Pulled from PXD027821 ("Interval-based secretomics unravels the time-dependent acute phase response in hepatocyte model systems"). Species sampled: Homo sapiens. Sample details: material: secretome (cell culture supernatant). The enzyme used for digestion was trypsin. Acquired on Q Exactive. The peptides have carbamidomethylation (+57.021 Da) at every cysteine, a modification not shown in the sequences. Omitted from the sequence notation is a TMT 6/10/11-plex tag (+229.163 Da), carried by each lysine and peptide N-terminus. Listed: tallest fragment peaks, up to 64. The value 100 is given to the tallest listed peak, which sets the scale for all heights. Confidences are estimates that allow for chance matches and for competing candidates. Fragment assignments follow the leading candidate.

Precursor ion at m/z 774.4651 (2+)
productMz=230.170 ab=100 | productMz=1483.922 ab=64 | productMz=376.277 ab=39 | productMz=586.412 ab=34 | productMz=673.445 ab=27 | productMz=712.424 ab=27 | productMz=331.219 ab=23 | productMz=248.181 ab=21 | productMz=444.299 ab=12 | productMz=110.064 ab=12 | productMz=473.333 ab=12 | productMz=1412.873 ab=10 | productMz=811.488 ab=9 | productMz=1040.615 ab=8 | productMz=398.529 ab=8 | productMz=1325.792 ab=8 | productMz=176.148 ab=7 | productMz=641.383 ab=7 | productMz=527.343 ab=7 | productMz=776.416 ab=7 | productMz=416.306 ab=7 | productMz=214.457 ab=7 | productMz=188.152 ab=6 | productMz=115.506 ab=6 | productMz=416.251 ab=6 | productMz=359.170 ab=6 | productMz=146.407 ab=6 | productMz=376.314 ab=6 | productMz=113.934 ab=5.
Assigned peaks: y1 +K = 376.277, y3 +PL = 586.412, y4 +S = 673.445, b1 +T = 331.219, b2 +L = 444.299, b5 +M[+15.9949]NA = 776.416, b3-CH4SO = 527.343, b4-CH4SO = 641.383, b5-CH4SO = 712.424, b6-CH4SO = 811.488, a2 = 416.306, tag ion = 230.170
Match: TLM[+15.9949]NAVSPLK
Posterior probability: 0.99
Could also be: none
Formula: C63[13C]8H124N14[15N]2O19S; Error: -0.1 ppm; Cleavages seen: 6 of 9; Protein match: WASH complex subunit 5 (WASHC5, Q12768); Location: 911-920; Species: Homo sapiens; Precursor neutral mass: 1546.916 Da